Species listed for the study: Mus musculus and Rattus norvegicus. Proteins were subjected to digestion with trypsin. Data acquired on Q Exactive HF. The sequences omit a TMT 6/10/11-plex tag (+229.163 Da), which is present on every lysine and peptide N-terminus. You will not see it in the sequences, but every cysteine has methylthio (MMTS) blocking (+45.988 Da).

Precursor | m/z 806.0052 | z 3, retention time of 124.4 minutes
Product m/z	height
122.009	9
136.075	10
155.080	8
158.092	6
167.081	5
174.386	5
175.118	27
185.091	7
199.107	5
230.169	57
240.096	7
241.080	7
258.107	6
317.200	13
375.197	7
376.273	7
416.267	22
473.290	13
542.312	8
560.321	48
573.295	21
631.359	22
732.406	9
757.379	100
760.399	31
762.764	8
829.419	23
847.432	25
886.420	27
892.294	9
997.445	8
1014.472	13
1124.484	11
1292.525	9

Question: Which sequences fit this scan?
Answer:
1. SVGSAESCQCEQEPSPTAER | 99%

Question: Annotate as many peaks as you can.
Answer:
  158.092 y1-NH3
  167.081 internal-PS-H2O
  175.118 y1
  185.091 internal-PS
  199.107 internal-PT
  230.169 cleaved tag
  240.096 internal-EQ-H2O
  258.107 internal-EQ
  317.200 b1
  375.197 y3
  416.267 b2
  473.290 b3
  542.312 b4-H2O
  560.321 b4
  573.295 y5
  631.359 b5
  732.406 a6
  757.379 y7
  760.399 b6
  829.419 b7-H2O
  847.432 b7
  886.420 y8
  997.445 y9-NH3
  1014.472 y9
  1124.484 b9
  1292.525 y11

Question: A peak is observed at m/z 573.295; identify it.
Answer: m/z 573.295 is due to y5, that is, the last 5 residues (PTAER), charge 1+.

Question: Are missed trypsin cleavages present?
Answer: No missed sites.

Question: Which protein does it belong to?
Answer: Alpha- and gamma-adaptin-binding protein p34 (Aagab, Q9R0Z7, Rattus norvegicus), residues 196 to 215.

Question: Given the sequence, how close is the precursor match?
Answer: Compared with the calculated m/z (806.0077), the error amounts to -3.1 ppm.